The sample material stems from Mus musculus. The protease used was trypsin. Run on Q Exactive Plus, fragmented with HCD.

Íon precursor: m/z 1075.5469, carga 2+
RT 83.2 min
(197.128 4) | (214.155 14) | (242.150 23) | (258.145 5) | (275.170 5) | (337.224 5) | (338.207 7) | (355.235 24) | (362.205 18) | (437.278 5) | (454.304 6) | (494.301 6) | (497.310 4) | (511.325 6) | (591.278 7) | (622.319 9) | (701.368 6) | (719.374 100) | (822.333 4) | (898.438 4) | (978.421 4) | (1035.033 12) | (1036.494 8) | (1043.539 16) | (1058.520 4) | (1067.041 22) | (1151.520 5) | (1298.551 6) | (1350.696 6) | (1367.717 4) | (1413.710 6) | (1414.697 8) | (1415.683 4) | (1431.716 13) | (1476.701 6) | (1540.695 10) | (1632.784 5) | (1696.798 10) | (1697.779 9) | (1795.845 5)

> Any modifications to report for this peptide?
Yes: oxidation on M9.

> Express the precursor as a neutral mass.
The neutral mass is 2149.079 Da, from (m/z − 1.00728) × 2.

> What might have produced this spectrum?
QLIVGVNKM(ox)DSTEPPYSQK, almost certain

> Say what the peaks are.
214.155 -> a2, 242.150 -> b2, 258.145 -> y2-NH3, 275.170 -> y2, 337.224 -> b3-H2O, 338.207 -> b3-NH3, 355.235 -> b3, 362.205 -> y3, 437.278 -> b4-NH3, 454.304 -> b4, 494.301 -> b5-NH3, 511.325 -> b5, 622.319 -> y5, 701.368 -> y6-H2O, 719.374 -> y6, 898.438 -> y16++, 1036.494 -> y9, 1043.539 -> parent-CH4SO++, 1067.041 -> parent-NH3++, 1151.520 -> y10, 1298.551 -> y11, 1367.717 -> b13-CH4SO, 1413.710 -> b13-H2O, 1414.697 -> b13-NH3, 1431.716 -> b13, 1476.701 -> y13-CH4SO, 1540.695 -> y13, 1632.784 -> y15-CH4SO, 1696.798 -> y15, 1795.845 -> y16

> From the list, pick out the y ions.
y2, y3, y5, y6, y9, y10, y11, y13, y15 and y16.